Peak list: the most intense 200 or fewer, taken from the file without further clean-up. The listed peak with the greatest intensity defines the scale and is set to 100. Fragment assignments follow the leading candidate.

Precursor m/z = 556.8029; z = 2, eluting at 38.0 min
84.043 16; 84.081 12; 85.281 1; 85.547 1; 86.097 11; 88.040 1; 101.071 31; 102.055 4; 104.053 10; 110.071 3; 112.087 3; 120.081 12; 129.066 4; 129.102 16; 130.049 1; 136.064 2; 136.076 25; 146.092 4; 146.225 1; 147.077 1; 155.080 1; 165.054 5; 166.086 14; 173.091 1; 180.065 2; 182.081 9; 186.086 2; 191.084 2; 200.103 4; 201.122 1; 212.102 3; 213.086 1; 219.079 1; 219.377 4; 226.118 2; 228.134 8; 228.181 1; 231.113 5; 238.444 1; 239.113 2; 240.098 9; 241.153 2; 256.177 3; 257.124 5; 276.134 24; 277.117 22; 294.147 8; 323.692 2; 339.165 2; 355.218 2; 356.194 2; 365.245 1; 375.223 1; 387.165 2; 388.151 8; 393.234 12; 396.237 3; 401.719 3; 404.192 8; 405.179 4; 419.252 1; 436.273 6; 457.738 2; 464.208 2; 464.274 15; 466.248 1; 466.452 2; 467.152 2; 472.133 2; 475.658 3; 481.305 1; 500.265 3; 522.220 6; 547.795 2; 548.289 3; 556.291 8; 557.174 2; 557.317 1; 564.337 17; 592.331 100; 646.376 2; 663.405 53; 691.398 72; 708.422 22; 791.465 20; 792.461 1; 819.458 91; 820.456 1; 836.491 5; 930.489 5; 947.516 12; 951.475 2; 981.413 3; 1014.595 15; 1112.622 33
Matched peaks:
166.09 y1
294.15 y2
256.18 b2
393.23 b3
464.27 b4
592.33 b5
691.40 b6
819.46 b7
947.52 b8
276.13 y2-H2O
277.12 y2-NH3
404.19 y3-H2O
405.18 y3-NH3
375.22 b3-H2O
401.72 b7-NH3^2
930.49 b8-NH3
228.18 a2
564.34 a5
663.41 a6
791.47 a7
547.80 precursor-H2O^2
548.29 precursor-NH3^2
200.10 AQ internal
228.13 QV internal
257.12 QQ internal
356.19 QVQ internal
101.07 imm. Q
110.07 imm. H
112.09 imm. R-NH3
120.08 imm. F
820.46 b7 13C
Interpretation: RVHAQVQQF [almost certain, 99%]
Chemical formula: C49H77N17O13
Mass error: +2.3 ppm
Cleavages seen: 7 of 8
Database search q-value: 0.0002
Neutral mass: 1111.591 Da
Residues the ladder does not order: R1-V2

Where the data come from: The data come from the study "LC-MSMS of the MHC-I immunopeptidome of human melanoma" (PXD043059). organism=Homo sapiens. Sample details: extract: MHC class I immunoprecipitated peptides. The peptides were analyzed without enzymatic digestion. Recorded on orbitrap.